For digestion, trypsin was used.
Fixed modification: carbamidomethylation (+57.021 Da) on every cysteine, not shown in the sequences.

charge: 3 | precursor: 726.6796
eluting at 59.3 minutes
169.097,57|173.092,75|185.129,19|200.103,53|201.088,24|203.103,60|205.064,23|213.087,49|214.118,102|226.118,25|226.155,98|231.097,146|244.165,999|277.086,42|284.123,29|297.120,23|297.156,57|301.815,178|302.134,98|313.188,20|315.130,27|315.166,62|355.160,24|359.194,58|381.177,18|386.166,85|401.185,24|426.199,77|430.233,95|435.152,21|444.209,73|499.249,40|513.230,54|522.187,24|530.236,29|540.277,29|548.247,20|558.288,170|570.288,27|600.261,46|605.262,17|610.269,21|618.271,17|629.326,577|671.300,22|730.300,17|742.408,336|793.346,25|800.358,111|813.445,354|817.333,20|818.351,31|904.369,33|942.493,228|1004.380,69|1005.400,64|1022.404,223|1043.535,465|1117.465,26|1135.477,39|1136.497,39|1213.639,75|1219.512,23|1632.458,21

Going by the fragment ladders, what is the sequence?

Precursor at m/z 726.6796 and 3+, hence neutral mass 2177.017 Da.

y ions read from the C-terminal end; the starting point is water plus a proton (19.018):
y2 244.165: +225.147 = tentatively K + P, order unknown
y3 359.194: +115.029 = D
y4 430.233: +71.039 = A
y5 558.288: +128.055 = Q
y6 629.326: +71.038 = A
y7 742.408: +113.082 = L/I
y8 813.445: +71.037 = A
y9 942.493: +129.048 = E
y10 1043.535: +101.042 = T
y12 1213.639: +170.104 = tentatively A + V, or G + L/I, order unknown
Intact peptide (MH+) less the final y ion: 964.39 = a gap (residues unknown)

b-ion series, N-terminus onward, starting at 1.007 (a proton):
b(n) 214.118: +213.111 = tentatively G + R, or N + V, order unknown
b(n) 315.166: +101.048 = T
b(n) 444.209: +129.043 = E
b(n) 618.271: +174.062 = tentatively S + S
b(n) 818.351: +200.080 = tentatively A + E, order unknown
b(n) 1022.404: +204.053 = tentatively G + M(+15.99), order unknown

b 818.351 plus y 1213.639 differs from the neutral mass plus two protons by 147.04 = M(+15.99)
b 1022.404 plus y 1213.639 differs from the neutral mass plus two protons by 57.01 = G
b 1022.404 plus y 1043.535 differs from the neutral mass plus two protons by 113.09 = L/I

Sequence with mass gaps: [gap 213.111]TE[gap 174.062][gap 200.080]M(+15.99)GLTEALAQAD[gap 225.147]. L stands for leucine or isoleucine, which have the same mass.

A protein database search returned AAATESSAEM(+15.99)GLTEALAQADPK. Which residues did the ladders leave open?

Gap 213.111 -> AAA (213.111)
Gap 174.062 -> SS (174.064)
Gap 200.080 -> AE (200.080)
Gap 225.147 -> PK (225.148)
Calculated mass 2177.016 Da; observed 2177.017 Da.

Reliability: firm, 99%
Ions assigned: {"internal AT": 173.09, "internal AL": 185.13, "internal AQ": 200.10, "internal AE": 201.09, "internal TE-CO": 203.10, "internal M(+15.99)G": 205.06, "internal DP": 213.09, "b3": 214.12, "y2-H2O": 226.16, "internal TE": 231.10, "y2": 244.17, "internal EM(+15.99)": 277.09, "internal ADP": 284.12, "b4-H2O": 297.16, "internal ATE": 302.13, "internal LAQ": 313.19, "internal QAD": 315.13, "b4": 315.17, "y3": 359.19, "internal AQAD": 386.17, "b5-H2O": 426.20, "y4": 430.23, "internal SAEM(+15.99)": 435.15, "b5": 444.21, "b6-H2O": 513.23, "y5-H2O": 540.28, "y5": 558.29, "b7-H2O": 600.26, "b7": 618.27, "y6": 629.33, "b8-H2O": 671.30, "y7": 742.41, "y8": 813.45, "b9": 818.35, "y9": 942.49, "b11": 1022.40, "y10": 1043.54, "y12": 1213.64}